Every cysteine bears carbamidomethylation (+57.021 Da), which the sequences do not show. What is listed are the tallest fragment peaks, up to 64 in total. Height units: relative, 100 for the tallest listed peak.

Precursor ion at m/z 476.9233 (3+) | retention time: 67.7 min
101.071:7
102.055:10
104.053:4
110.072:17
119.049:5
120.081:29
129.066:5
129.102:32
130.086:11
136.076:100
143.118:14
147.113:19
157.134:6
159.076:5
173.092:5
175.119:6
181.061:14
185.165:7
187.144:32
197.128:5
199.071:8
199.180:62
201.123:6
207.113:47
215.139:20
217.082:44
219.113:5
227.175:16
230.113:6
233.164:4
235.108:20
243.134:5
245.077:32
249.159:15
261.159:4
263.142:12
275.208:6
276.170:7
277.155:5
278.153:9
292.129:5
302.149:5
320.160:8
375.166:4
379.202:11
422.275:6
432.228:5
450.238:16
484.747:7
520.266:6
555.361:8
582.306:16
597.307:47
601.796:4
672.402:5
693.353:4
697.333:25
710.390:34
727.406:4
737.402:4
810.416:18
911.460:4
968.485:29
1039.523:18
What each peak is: 120.081 immonium F, 129.102 y1-H2O, 130.086 y1-NH3, 136.076 immonium Y, 147.113 y1, 199.180 a2, 227.175 b2, 230.113 internal AGT, 275.208 y2, 292.129 internal YAG, 422.275 y3, 484.747 y8++, 520.266 y9++, 582.306 y4, 601.796 y10++, 697.333 y5, 810.416 y6, 911.460 y7, 968.485 y8, 1039.523 y9
Leading candidate: LLYAGTIDCFKK - high
Molecular formula: C66H105N15O18S | Calculated monoisotopic mass: 1427.7483 Da | Backbone bonds with an ion: 10 of 11 | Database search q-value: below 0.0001 | Neutral mass: 1427.748 Da | Stretches of unproven order: none

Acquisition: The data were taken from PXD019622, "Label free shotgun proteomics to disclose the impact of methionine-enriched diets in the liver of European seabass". The sample was prepared from Dicentrarchus labrax. Liver protein extracted in urea/thiourea/CHAPS, 2-D cleanup, SP3 preparation, Trypsin/LysC digestion; nanoLC on 50 cm C18 EASY-Spray column coupled to Q Exactive, positive DDA top-10 HCD; TOP3 precursor-intensity label-free quantification. Sample conditions: material: liver; time: 85 days of feeding. Proteins were cut into peptides with trypsin. Data acquired on Q Exactive.